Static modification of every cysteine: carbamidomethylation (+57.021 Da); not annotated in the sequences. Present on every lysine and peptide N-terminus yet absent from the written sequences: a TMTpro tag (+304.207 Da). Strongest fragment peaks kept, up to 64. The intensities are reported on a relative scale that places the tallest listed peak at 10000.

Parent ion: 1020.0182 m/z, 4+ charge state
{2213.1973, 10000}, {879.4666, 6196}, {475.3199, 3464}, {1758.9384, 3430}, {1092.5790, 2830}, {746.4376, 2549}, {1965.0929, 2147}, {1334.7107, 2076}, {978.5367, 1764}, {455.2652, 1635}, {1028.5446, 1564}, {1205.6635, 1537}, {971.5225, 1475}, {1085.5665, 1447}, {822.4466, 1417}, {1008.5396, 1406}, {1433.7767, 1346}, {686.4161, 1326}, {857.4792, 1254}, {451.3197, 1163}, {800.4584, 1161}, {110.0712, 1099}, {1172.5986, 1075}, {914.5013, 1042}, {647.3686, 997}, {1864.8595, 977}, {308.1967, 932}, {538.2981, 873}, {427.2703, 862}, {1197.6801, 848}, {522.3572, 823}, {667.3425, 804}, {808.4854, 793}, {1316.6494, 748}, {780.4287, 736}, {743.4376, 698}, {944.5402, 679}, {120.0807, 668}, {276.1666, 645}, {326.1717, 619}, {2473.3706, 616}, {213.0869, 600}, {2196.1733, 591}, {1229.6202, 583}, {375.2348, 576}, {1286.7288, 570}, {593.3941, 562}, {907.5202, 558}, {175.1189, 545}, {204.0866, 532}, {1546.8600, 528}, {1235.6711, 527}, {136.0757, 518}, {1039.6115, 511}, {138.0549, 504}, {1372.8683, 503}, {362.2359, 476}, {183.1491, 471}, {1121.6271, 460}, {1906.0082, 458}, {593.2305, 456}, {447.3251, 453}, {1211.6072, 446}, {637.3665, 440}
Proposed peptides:
#1 GLPNGGGGGGGSGSSSSSAEPPLFPDIVELNVGGQVYVTR (high, 99%)
Mods: only the fixed ones
Chemical formula: C170[13C]7H279N47[15N]2O61
Calculated mass: 4076.0412 Da
Share of listed intensity explained: 74%
Bond coverage: 29 of 39
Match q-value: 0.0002
Protein match: Potassium channel tetramerization domain containing 12 (Kctd12, A0A8I5Y7I2)
Location: 9-48
Neutral mass: 4076.044 Da
Peak identities: {"Imm-F": 120.0807, "Imm-Y": 136.0757, "y(1)": 175.1189, "int(PD)": 213.0869, "y(2)": 276.1666, "int(PPL)": 308.1967, "int(PDI)": 326.1717, "b(1)": 362.2359, "y(3)": 375.2348, "a(2)": 447.3251, "int(PPLF)": 455.2652, "b(2)": 475.3199, "y(4)": 538.2981, "y(5)": 637.3665, "int(PPLFPD)": 667.3425, "b(4)": 686.4161, "b(5)": 743.4376, "b(6)": 800.4584, "y(7)": 822.4466, "b(7)": 857.4792, "y(8)": 879.4666, "b(8)": 914.5013, "b(9)": 971.5225, "y(9)": 978.5367, "b(10)": 1028.5446, "b(11)": 1085.5665, "y(10)": 1092.5790, "b(12)": 1172.5986, "y(11)": 1205.6635, "b(13)-H2O": 1211.6072, "b(13)": 1229.6202, "b(14)": 1316.6494, "y(12)": 1334.7107, "y(13)": 1433.7767, "y(14)": 1546.8600, "y(16)": 1758.9384, "b(20)": 1864.8595, "y(17)": 1906.0082, "y(20)-NH3": 2196.1733, "y(20)": 2213.1973}

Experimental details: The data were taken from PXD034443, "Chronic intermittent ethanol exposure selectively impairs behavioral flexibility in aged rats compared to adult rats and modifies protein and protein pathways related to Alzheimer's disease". The sample analysed here came from Rattus norvegicus. Experimental condition: material: hippocampus; time: young adult (8 weeks old at start); tmt mix: ethanol gavage and water gavage rats; fraction: 24. Proteolysis: trypsin. The instrument in this experiment was Q Exactive HF.